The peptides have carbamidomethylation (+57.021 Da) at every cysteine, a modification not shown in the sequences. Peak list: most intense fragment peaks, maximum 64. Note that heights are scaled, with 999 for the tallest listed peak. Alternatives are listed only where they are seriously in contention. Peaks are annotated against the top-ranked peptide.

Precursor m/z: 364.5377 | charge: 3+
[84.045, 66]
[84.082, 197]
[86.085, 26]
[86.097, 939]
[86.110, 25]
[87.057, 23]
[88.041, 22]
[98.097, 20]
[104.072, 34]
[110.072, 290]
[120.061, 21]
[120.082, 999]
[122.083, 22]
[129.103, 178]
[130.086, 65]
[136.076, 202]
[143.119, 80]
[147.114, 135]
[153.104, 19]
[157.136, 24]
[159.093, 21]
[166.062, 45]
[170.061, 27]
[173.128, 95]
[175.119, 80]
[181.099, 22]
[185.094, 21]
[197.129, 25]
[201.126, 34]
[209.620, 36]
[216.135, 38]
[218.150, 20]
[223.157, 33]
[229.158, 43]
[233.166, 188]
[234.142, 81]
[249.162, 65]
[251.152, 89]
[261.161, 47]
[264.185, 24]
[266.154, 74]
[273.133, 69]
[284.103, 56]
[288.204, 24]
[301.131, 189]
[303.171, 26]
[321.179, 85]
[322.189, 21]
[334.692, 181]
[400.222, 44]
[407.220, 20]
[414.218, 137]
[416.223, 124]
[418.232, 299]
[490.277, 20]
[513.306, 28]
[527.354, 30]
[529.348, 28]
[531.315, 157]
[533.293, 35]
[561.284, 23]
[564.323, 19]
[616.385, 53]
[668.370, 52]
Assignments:
  84.082 immonium K-NH3
  86.097 immonium L/I
  110.072 immonium H
  120.082 immonium F
  129.103 y(1)-H2O
  130.086 y(1)-NH3
  136.076 immonium Y
  147.114 y(1)
  185.094 internal-PS
  209.620 y(4)²⁺
  216.135 y(2)-H2O
  223.157 internal-HL-CO
  233.166 a(2)
  234.142 y(2)
  251.152 internal-HL
  261.161 b(2)
  301.131 internal-YH
  303.171 y(3)-H2O
  321.179 y(3)
  334.692 y(6)²⁺
  400.222 y(4)-H2O
  407.220 y(7)-H2O²⁺
  414.218 internal-IYH
  416.223 y(7)²⁺
  418.232 y(4)
  513.306 y(5)-H2O
  531.315 y(5)
  533.293 a(4)
  561.284 b(4)
  668.370 y(6)
Possible peptides:
* FIYHLPSSK [99%]
Molecular formula: C53H78N12O13 | Monoisotopic mass: 1090.5811 Da | Error: +9.3 ppm | Share of listed intensity explained: 79% | Backbone bonds with an ion: 7 of 8 | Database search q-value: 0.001 | Protein: N-acetyltransferase 8 (NAT8, Q9UHE5) | Location: 215-223 | Species: Homo sapiens | Neutral mass: 1090.591 Da | Residues whose order the peaks leave open: F1-I2

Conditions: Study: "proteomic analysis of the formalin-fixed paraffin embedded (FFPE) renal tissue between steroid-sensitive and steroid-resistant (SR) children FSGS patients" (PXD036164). Sample organism: Homo sapiens. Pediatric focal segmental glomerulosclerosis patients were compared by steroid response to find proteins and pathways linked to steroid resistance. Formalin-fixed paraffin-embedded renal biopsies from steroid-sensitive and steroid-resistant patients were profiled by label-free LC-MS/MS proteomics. Conditions of this sample: material: kidney biopsy, formalin-fixed paraffin-embedded; clinical group: focal segmental glomerulosclerosis (children). Digestion was done with trypsin. Instrument: Q Exactive HF; fragmentation: HCD.